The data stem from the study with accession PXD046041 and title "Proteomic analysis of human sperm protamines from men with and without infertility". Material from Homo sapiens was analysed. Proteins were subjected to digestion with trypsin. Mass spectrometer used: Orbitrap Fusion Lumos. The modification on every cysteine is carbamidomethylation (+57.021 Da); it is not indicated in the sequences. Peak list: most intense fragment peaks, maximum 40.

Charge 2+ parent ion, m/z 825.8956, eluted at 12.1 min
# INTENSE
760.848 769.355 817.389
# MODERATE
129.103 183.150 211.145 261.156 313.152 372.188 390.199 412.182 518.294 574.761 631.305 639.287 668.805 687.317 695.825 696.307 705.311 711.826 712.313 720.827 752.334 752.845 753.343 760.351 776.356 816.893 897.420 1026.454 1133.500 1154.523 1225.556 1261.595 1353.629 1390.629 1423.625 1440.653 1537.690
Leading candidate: IPSQAQEYGHKENK, carrying a sodium ion in place of a proton (+21.982 Da) at an undetermined site
Match confidence: probable
Taxon: Homo sapiens
Annotation:
261.156  y(2)
390.199  y(3)
518.294  y(4)
1026.454  y(8)
1154.523  y(9)
1225.556  y(10)
1353.629  y(11)
1440.653  y(12)
720.827  y(12)^2
1537.690  y(13)
769.355  y(13)^2
211.145  b(2)
776.356  b(7)
1133.500  b(10)
1261.595  b(11)
631.305  b(11)^2
1390.629  b(12)
695.825  b(12)^2
752.845  b(13)^2
129.103  y(1)-H2O
372.188  y(3)-H2O
668.805  y(11)-NH3^2
1423.625  y(12)-NH3
711.826  y(12)-H2O^2
712.313  y(12)-NH3^2
760.351  y(13)-H2O^2
760.848  y(13)-NH3^2
687.317  b(12)-NH3^2
183.150  a(2)
816.893  prec-H2O^2
817.389  prec-NH3^2
313.152  int PSQ
753.343  b(13)^2 M+1